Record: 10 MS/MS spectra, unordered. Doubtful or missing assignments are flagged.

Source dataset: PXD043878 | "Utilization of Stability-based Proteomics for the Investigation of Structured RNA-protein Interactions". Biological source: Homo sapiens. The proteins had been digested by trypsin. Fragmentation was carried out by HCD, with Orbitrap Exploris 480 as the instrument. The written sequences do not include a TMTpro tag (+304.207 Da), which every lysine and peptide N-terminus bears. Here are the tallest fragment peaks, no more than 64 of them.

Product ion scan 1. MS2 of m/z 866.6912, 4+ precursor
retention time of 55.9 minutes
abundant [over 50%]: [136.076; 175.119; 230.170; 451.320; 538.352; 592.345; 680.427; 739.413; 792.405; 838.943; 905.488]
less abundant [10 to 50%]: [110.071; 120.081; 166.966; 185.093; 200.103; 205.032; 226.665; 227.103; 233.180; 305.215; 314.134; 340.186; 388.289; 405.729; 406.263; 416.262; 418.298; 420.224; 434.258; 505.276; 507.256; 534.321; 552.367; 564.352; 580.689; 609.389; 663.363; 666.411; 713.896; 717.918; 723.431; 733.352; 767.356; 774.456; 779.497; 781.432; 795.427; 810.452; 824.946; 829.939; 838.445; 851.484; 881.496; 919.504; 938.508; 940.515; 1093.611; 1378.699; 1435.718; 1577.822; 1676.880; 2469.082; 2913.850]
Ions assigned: 792.41 -> b4; 175.12 -> y1; 905.49 -> b5; 663.36 -> b3; 305.22 -> cleaved tag; 534.32 -> b2; 406.26 -> b1; 717.92 -> y9++; 774.46 -> y10++; 416.26 -> y3
Suggested sequence: TQEELM(ox)NSNQMSSDLSQKLEELQR as its M+1 isotope
Chance of being right: 40%
Other contenders: TQEELMNSNQM(ox)SSDLSQKLEELQR as its M+1 isotope - 40%
Protein's organism: Homo sapiens

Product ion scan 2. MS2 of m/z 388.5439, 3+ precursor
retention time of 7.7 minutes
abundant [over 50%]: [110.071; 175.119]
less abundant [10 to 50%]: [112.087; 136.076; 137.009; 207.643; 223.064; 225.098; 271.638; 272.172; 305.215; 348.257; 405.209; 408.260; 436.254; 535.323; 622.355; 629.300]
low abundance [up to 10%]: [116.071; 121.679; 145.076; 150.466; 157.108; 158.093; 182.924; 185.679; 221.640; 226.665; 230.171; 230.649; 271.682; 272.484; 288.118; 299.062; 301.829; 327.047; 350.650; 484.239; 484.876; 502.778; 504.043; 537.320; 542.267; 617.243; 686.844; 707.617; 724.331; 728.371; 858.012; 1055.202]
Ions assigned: 110.07 -> immonium H; 175.12 -> y1; 305.22 -> cleaved tag; 436.25 -> b1; 405.21 -> y3; 408.26 -> a1; 271.64 -> y4++; 225.10 -> internal SH; 535.32 -> b2; 112.09 -> immonium R-NH3; 629.30 -> y5; 622.36 -> b3; 542.27 -> y4; 728.37 -> y6; 158.09 -> y1-NH3; 157.11 -> y1-H2O
Suggested sequence: MVSHTER
Chance of being right: 98%
PTMs: only the fixed ones | Elemental formula: C42[13C]7H83N13[15N]2O15S | Protein's organism: Homo sapiens | Order not shown by the fragments: T5-E6

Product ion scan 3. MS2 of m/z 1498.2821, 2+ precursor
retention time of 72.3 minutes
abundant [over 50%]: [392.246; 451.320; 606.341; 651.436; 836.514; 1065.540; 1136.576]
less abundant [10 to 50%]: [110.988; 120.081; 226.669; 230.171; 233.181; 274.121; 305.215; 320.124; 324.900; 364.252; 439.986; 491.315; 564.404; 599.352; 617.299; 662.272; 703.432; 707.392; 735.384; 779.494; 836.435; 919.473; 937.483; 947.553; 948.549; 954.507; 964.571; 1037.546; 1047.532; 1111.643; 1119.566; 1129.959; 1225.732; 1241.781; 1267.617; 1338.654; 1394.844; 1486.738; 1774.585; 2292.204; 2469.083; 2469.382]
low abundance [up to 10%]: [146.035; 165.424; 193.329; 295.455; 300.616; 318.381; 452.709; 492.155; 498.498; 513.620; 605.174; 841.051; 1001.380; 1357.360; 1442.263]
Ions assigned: 606.34 -> b3; 451.32 -> y1; 651.44 -> y3; 1065.54 -> b7; 392.25 -> b1; 836.51 -> y5; 1136.58 -> b8; 735.38 -> b4; 305.22 -> cleaved tag; 836.44 -> b5; 491.32 -> b2; 564.40 -> y2; 1111.64 -> y7; 937.48 -> b6; 1037.55 -> a7; 1267.62 -> b9; 1338.65 -> b10; 1047.53 -> b7-H2O; 919.47 -> b6-H2O; 948.55 -> y6-NH3 isotope; 364.25 -> a1; 120.08 -> immonium F; 707.39 -> a4; 1394.84 -> y10; 947.55 -> y6-NH3; 779.49 -> y4; 964.57 -> y6; 274.12 -> internal AMA; 320.12 -> internal FDG
Suggested sequence: SVDETTQAMAFDGIIFQGQSLK as its M+1 isotope
Chance of being right: 99%
PTMs: only the fixed ones | Elemental formula: C120[13C]14H214N28[15N]4O42S | Protein's organism: Homo sapiens | Order not shown by the fragments: F11-D12, G13-I15

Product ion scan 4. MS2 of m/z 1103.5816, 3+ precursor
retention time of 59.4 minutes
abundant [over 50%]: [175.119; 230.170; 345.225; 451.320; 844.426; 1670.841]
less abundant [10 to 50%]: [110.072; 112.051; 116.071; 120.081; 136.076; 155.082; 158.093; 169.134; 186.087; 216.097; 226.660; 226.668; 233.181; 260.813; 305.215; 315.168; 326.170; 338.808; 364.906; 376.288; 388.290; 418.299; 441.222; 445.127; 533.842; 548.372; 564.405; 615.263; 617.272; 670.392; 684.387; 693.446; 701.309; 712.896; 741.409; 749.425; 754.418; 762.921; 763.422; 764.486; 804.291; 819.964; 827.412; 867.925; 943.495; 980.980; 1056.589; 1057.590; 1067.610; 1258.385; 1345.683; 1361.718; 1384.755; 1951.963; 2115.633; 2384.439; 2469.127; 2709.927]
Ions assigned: 345.23 -> y3; 1670.84 -> y15; 175.12 -> y1; 844.43 -> y7; 305.22 -> cleaved tag; 754.42 -> b9-H2O++; 763.42 -> b9++; 1345.68 -> y12; 1057.59 -> y9 isotope; 712.90 -> b8++; 1056.59 -> y9; 615.26 -> internal PVESSD; 819.96 -> b10++; 158.09 -> y1-NH3; 684.39 -> b7++; 943.50 -> y8; 827.41 -> y7-NH3; 326.17 -> internal PVE; 533.84 -> b4++
Suggested sequence: TKVEN(deam)GEGTIPVESSDIVPTWDGIR
Chance of being right: 85%
PTMs: deamidation on N5 | Elemental formula: C133[13C]14H236N32[15N]4O49 | Protein's organism: Homo sapiens | Order not shown by the fragments: T1-E4, N5-E7, P11-E13, S14-D16, P19-D22, G23-I24

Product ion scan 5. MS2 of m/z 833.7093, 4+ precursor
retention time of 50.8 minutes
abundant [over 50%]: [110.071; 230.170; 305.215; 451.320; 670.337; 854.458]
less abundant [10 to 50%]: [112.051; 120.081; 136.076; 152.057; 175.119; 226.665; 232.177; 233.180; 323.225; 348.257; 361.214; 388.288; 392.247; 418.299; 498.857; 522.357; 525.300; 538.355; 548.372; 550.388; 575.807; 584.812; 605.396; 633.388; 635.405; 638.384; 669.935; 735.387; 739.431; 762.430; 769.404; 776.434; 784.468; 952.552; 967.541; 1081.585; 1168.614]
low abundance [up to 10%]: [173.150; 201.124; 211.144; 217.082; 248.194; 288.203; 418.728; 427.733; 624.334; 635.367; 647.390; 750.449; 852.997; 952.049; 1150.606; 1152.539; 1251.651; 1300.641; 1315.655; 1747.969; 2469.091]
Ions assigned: 451.32 -> y1; 110.07 -> immonium H; 854.46 -> b5; 305.22 -> cleaved tag; 638.38 -> b3; 525.30 -> b2; 967.54 -> b6; 136.08 -> immonium Y; 784.47 -> y9++; 739.43 -> b4; 952.55 -> y12++ isotope; 1081.59 -> b7; 669.94 -> y6++; 1168.61 -> b8; 498.86 -> y3++; 1315.66 -> b9; 952.05 -> y12++; 1150.61 -> b8-H2O; 853.00 -> y10++; 1251.65 -> b9-CH4SO
Suggested sequence: GYLTDLNSM(ox)IPTHGGDINDIKK as its M+1 isotope
Chance of being right: 99%
PTMs: oxidation on M9 | Elemental formula: C128[13C]21H243N31[15N]6O45S | Protein's organism: Homo sapiens | Order not shown by the fragments: G1-Y2, P11-T12, G14-D16, I17-D19, I20-K21

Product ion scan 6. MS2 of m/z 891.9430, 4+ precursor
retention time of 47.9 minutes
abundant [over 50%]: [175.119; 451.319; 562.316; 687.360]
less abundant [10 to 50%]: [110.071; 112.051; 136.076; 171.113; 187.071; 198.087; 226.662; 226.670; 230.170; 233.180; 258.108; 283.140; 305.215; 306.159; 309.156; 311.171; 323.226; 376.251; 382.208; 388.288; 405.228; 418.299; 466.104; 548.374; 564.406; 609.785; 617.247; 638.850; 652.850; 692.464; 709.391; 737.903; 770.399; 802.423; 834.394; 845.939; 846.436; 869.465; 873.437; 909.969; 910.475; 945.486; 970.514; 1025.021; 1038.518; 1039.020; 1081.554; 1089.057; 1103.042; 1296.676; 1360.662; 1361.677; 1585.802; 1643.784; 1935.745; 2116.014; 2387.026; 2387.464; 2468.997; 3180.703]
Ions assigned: 687.36 -> y6; 562.32 -> b3; 175.12 -> y1; 1296.68 -> y12-CH4SO; 305.22 -> cleaved tag; 709.39 -> b11++; 652.85 -> b10++; 306.16 -> y2; 802.42 -> b13++; 770.40 -> y7-CH4SO; 945.49 -> b16++; 910.48 -> b15++ isotope; 1039.02 -> b18++ isotope; 1361.68 -> y12 isotope; 970.51 -> y9-CH4SO; 846.44 -> b14++ isotope; 382.21 -> internal PGQV; 869.47 -> y8-CH4SO; 737.90 -> b12++; 283.14 -> internal PGQ; 909.97 -> b15++; 405.23 -> y3; 376.25 -> b1; 834.39 -> y7; 845.94 -> b14++; 1038.52 -> b18++; 1360.66 -> y12; 258.11 -> internal AGE
Suggested sequence: AADGPGDRFIIGESQAGEQPTQTVM(ox)PGQVMR as its M+1 isotope
Chance of being right: 65%
Other contenders: AADGPGDRFIIGESQAGEQ(deam)PTQTVM(ox)PGQVMR - 30%
Protein's organism: Homo sapiens

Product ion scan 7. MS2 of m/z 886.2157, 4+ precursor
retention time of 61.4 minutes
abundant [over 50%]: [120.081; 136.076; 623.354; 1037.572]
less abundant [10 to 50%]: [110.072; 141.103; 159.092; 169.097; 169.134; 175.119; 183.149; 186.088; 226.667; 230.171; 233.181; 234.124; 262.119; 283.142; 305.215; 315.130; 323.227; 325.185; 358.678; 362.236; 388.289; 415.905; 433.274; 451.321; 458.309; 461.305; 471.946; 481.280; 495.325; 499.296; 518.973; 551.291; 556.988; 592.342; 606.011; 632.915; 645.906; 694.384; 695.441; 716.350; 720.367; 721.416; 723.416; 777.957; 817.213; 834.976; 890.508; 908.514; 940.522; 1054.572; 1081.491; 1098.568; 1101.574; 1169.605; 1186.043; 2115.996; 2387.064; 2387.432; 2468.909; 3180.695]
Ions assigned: 623.35 -> b6++; 1037.57 -> y10-CH4SO; 120.08 -> immonium F; 136.08 -> immonium Y; 305.22 -> cleaved tag; 175.12 -> y1; 908.51 -> b11++; 1101.57 -> y10; 556.99 -> b10+++; 415.91 -> b6+++; 481.28 -> b8+++; 358.68 -> b4++; 940.52 -> y9-CH4SO; 110.07 -> immonium H; 141.10 -> internal PA-CO; 606.01 -> b11+++; 834.98 -> b10++; 458.31 -> y4; 169.10 -> internal PA; 716.35 -> b4; 234.12 -> internal NF-CO; 551.29 -> y10++; 721.42 -> b8++; 777.96 -> b9++; 720.37 -> y6; 499.30 -> b2; 186.09 -> internal AN; 315.13 -> internal EAN; 518.97 -> b9+++; 262.12 -> internal NF; 362.24 -> b1; 283.14 -> internal PAN; 1054.57 -> b13++
Suggested sequence: GHNCPKPVLNFYEANFPANVM(ox)DVIAR as its M+1 isotope
Chance of being right: 95%
Other contenders: GHNCPKPVLNFYEAN(deam)FPANVM(ox)DVIAR - 5%
PTMs: oxidation on M21 | Elemental formula: C147[13C]14H248N38[15N]4O43S2 | Protein's organism: Homo sapiens | Order not shown by the fragments: N3-C4, P5-K6, P7-V8, Y12-E13, A14-F16, P17-V20, M21-D22, V23-A25

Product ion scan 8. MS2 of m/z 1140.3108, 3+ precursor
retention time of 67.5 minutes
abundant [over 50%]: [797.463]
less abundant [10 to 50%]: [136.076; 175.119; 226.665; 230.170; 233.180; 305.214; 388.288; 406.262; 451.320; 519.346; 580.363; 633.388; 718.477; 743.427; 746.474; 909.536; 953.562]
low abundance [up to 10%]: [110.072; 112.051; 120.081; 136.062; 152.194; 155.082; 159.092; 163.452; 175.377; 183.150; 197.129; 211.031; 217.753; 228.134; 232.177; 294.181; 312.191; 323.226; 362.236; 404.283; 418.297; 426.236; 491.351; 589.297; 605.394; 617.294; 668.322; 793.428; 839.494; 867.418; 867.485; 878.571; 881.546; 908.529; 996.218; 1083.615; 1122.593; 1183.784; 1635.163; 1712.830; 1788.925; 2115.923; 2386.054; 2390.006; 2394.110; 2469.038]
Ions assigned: 633.39 -> b3; 746.47 -> b4; 909.54 -> b5; 406.26 -> b1; 305.21 -> cleaved tag; 953.56 -> y5; 136.08 -> immonium Y; 451.32 -> y1; 718.48 -> a4; 519.35 -> b2; 580.36 -> y2; 743.43 -> y3; 881.55 -> a5; 120.08 -> immonium F; 228.13 -> internal IN; 294.18 -> internal PLT-H2O; 312.19 -> internal PLT; 605.39 -> a3; 426.24 -> internal PLTN; 491.35 -> a2; 589.30 -> internal PLTNY
Suggested sequence: TINLYPLTNYTFGTKEPLYEK as its M+1 isotope
Chance of being right: 85%
Other contenders: TINLYPLTN(deam)YTFGTKEPLYEK - 5%
PTMs: only the fixed ones | Elemental formula: C142[13C]21H252N28[15N]6O44 | Protein's organism: Homo sapiens | Order not shown by the fragments: P6-E16, P17-L18

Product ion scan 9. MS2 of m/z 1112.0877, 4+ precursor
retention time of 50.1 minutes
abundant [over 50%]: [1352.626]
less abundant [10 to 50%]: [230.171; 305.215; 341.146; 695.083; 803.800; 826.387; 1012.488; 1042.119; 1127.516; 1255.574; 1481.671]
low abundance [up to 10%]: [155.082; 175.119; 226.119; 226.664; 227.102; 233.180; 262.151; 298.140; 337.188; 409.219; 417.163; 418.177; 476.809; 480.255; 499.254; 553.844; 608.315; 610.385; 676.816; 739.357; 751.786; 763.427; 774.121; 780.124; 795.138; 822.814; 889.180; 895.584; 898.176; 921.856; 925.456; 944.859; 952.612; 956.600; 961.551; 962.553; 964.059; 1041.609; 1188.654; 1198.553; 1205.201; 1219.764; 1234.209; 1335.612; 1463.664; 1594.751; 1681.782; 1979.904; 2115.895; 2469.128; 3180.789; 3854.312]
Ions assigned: 1352.63 -> y13; 1012.49 -> y9; 695.08 -> b13+++; 1042.12 -> b13++; 826.39 -> y7; 341.15 -> internal PGAD; 1255.57 -> y12; 1127.52 -> y10; 1481.67 -> y14; 803.80 -> b17+++; 305.22 -> cleaved tag; 898.18 -> b20+++; 676.82 -> y13++; 610.39 -> b7++; 1463.66 -> y14-H2O; 1681.78 -> y16; 155.08 -> internal GP; 925.46 -> y8; 226.12 -> internal AGP; 608.32 -> y5; 175.12 -> y1; 298.14 -> internal PEA; 1205.20 -> b17++; 1594.75 -> y15; 1198.55 -> y11; 262.15 -> y2; 1335.61 -> y13-NH3; 553.84 -> b6++; 780.12 -> b16+++; 480.26 -> y4; 227.10 -> internal PE; 822.81 -> b18+++; 1219.76 -> b7; 739.36 -> y6; 895.58 -> b3; 952.61 -> b4; 409.22 -> y3; 921.86 -> b21+++; 476.81 -> b4++; 418.18 -> internal SMQA
Suggested sequence: GTKGPGITGTKGDPTGAGPEASLEPGADSVSMQAFSR as its M+1 isotope
Chance of being right: 99%
PTMs: only the fixed ones | Elemental formula: C172[13C]21H314N46[15N]6O64S | Protein's organism: Homo sapiens | Order not shown by the fragments: G1-K3, P5-G6, T8-D13, P14-G16, P19-E20

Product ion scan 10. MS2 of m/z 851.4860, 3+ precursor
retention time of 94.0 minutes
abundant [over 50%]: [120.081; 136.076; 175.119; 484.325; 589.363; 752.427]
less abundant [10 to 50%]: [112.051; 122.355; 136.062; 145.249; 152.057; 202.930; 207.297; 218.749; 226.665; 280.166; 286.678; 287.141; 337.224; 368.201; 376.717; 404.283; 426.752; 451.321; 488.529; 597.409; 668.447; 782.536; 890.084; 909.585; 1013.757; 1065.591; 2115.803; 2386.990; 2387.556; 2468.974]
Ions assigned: 752.43 -> b4; 589.36 -> b3; 136.08 -> immonium Y; 484.33 -> y4; 120.08 -> immonium F; 175.12 -> y1; 1065.59 -> b7; 668.45 -> y6; 597.41 -> y5; 909.59 -> y8; 404.28 -> b1
Suggested sequence: VGQYVVDLTSFEQLALPVLR as its M+1 isotope
Chance of being right: 90%
PTMs: only the fixed ones | Elemental formula: C112[13C]7H192N26[15N]2O33 | Protein's organism: Homo sapiens | Order not shown by the fragments: G2-Q3, V5-D7, L8-E12, Q13-L14, P17-L19